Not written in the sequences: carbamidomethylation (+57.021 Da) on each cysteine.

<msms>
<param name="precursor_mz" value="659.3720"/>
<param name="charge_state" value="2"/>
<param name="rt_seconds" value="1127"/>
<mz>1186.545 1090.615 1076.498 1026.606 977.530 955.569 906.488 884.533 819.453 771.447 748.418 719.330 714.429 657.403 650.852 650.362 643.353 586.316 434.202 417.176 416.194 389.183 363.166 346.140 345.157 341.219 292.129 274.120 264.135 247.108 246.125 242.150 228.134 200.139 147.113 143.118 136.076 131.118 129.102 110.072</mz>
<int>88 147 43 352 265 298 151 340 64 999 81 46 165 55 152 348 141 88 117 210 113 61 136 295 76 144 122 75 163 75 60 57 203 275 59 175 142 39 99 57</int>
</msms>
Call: QYAAIGGGSPIRK
Probability correct: 90%
Other contenders: none close
Mods: none | Elemental formula: C58H96N18O17 | Monoisotopic mass: 1316.7201 Da | Explained intensity: 71% | Backbone bonds with an ion: 7 of 12 | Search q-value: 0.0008 | Protein match: Ferrochelatase (SMACR_00926, A0A8S8ZUQ3) | Location: 105-117 | Organism: Sordaria macrospora | Observed mass: 1316.729 Da | Order not shown by the fragments: Q1-Y2, G8-R12
Peak annotations:
771.447	y8
1026.606	y11
650.362	precursor-H2O^2
884.533	y9
955.569	y10
346.140	b3-NH3
417.176	b4-NH3
228.134	internal IGG
714.429	y7
264.135	a2
650.852	precursor-NH3^2
136.076	imm. Y
363.166	b3
292.129	b2
434.202	b4
416.194	b4-H2O
129.102	y1-H2O
586.316	b12^2
345.157	b3-H2O
274.120	b2-H2O
147.113	y1
242.150	internal AIG
657.403	y6

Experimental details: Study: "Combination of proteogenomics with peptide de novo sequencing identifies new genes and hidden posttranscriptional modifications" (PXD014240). The sample comes from Sordaria macrospora. Sample details: strain: R19027 (wild type); genotype: wild type; genome: PRJNA391581; material: mycelium; time: 7 days; medium: BMM liquid medium; method: trypsin digestion, pH 8. Digestion: trypsin.